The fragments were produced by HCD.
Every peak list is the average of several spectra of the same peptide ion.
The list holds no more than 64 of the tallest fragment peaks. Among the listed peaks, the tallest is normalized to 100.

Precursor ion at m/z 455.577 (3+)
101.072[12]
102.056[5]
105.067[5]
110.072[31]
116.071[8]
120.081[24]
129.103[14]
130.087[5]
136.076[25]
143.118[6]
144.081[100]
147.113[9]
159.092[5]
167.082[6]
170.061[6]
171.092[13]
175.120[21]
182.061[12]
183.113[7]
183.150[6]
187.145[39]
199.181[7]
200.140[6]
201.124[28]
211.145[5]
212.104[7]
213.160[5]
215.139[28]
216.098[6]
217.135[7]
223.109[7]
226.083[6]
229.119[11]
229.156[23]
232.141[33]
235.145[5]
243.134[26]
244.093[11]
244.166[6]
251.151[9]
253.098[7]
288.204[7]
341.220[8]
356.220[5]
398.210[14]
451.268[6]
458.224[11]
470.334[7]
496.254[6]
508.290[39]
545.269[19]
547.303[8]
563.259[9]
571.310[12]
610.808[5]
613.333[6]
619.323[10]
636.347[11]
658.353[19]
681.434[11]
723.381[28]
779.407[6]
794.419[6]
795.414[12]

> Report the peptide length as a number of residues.
12 amino acid residues.

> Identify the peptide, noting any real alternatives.
  TLENLASQGYIR [0.99]

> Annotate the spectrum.
mz,ion
508.29,y4
187.15,a2
723.38,y6
215.14,b2
136.08,Y immonium
175.12,y1
571.31,b5
101.07,Q immonium
636.35,y5
458.22,b4
619.32,y5-NH3
288.20,y2
451.27,y3
794.42,y7
102.06,E immonium

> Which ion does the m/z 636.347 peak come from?
That peak, m/z 636.347, is y5: the last 5 residues (QGYIR), charge 1+.

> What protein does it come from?
UvrABC system protein A (uvrA, P0A698), residues 165 to 176.

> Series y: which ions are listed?
y1, y2, y3, y4, y5, y6 and y7.

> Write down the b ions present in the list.
b2, b4 and b5.